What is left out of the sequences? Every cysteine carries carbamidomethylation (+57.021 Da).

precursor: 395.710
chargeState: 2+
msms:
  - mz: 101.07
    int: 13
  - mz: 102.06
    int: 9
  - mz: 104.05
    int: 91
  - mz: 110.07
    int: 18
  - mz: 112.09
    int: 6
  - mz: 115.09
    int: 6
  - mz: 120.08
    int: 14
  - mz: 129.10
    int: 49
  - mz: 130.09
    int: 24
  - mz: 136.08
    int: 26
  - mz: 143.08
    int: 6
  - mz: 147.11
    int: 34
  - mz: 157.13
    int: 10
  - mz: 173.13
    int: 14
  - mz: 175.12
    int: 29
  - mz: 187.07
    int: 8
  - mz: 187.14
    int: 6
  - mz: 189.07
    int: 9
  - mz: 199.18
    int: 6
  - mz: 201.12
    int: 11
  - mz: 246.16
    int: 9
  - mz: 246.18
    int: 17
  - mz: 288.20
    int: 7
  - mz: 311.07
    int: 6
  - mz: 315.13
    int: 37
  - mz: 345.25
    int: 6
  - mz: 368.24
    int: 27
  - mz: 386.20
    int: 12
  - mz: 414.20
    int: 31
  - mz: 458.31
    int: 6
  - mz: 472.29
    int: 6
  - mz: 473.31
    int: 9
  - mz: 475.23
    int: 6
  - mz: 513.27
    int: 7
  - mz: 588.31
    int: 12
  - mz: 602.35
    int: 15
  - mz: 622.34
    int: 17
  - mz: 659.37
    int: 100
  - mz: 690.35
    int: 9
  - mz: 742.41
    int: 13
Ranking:
* MGEQVVK | 0.99
Modifications: none
Elemental formula: C33H59N9O11S
Backbone bonds with an ion: 6 of 6
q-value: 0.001
Observed mass: 789.405 Da
Matched peaks: 147.11 = y(1), 246.18 = y(2), 345.25 = y(3), 473.31 = y(4), 602.35 = y(5), 659.37 = y(6), 189.07 = b(2), 129.10 = y(1)-H2O, 130.09 = y(1)-NH3, 187.07 = internal GE, 315.13 = internal GEQ, 414.20 = internal GEQV, 101.07 = imm Q, 102.06 = imm E, 104.05 = imm M

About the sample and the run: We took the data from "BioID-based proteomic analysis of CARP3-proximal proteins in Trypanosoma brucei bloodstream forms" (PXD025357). Sampled organism(s): Trypanosoma brucei. Recorded for this sample: material: cells; time: bloodstream form. Proteins were cut into peptides with trypsin. Tandem mass spectra were obtained on Q Exactive. Fragment m/z values are singly charged equivalents where a charge could be assigned, and as recorded otherwise.